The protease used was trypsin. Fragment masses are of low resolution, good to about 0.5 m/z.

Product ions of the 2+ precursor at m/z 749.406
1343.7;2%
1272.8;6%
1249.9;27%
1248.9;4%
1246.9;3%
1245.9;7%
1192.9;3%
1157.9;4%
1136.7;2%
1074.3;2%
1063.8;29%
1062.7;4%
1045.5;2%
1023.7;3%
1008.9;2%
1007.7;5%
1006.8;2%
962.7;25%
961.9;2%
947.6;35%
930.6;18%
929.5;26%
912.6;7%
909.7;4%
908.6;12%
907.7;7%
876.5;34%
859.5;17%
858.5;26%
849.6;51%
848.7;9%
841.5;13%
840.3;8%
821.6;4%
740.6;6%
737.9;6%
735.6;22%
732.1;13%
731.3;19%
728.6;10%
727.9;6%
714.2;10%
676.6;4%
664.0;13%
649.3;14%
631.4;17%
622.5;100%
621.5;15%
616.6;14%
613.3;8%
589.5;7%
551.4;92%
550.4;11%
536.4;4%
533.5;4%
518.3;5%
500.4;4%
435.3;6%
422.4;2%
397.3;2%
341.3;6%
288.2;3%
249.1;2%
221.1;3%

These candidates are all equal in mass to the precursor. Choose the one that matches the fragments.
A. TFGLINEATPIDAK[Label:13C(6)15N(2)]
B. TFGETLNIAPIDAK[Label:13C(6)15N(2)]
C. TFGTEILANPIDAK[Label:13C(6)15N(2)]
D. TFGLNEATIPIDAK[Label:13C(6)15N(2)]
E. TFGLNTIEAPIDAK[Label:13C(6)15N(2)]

(B)

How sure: 0.99
Annotation: 249.1 -> b2; 288.2 -> b3-H2O; 341.3 -> y3; 435.3 -> b4; 518.3 -> b5-H2O; 536.4 -> b5; 551.4 -> y5; 616.6 -> y12-H2O++; 621.5 -> a6; 622.5 -> y6; 631.4 -> b6-H2O; 649.3 -> b6; 735.6 -> y7; 740.6 -> precursor-H2O++; 849.6 -> y8; 858.5 -> b8-H2O; 876.5 -> b8; 929.5 -> b9-H2O; 947.6 -> b9; 962.7 -> y9; 1063.8 -> y10; 1192.9 -> y11; 1249.9 -> y12; 1272.8 -> b12; 1343.7 -> b13